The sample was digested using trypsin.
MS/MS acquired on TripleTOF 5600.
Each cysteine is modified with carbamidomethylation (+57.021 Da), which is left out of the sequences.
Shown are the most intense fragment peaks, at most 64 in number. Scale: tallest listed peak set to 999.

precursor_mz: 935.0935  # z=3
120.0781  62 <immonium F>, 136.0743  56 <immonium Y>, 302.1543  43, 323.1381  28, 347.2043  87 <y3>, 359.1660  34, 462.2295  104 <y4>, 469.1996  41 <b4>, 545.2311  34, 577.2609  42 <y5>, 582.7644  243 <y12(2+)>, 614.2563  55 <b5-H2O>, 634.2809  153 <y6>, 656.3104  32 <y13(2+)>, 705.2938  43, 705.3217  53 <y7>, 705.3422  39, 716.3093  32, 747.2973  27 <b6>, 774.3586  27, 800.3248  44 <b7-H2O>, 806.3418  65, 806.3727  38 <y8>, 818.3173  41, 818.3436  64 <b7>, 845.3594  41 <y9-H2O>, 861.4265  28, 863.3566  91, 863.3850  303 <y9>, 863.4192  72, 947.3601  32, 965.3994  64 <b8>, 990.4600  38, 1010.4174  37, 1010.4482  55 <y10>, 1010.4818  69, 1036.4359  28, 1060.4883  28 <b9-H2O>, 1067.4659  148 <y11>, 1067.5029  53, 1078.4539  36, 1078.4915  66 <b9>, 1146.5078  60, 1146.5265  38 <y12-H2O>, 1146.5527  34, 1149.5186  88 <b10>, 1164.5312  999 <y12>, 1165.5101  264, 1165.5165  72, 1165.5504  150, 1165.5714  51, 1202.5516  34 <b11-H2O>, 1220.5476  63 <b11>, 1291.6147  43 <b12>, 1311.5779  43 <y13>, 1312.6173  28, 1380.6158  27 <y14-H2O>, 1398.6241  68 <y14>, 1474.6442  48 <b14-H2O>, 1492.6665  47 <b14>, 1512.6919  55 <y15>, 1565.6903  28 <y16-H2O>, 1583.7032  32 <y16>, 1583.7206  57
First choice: GFYTYDAFIAAANSFPGFGTAGDDTAR [secure]
Modified residues: none | Calculated mass: 2802.2562 Da | Precursor error: +0.9 ppm | Bonds covered: 20 of 26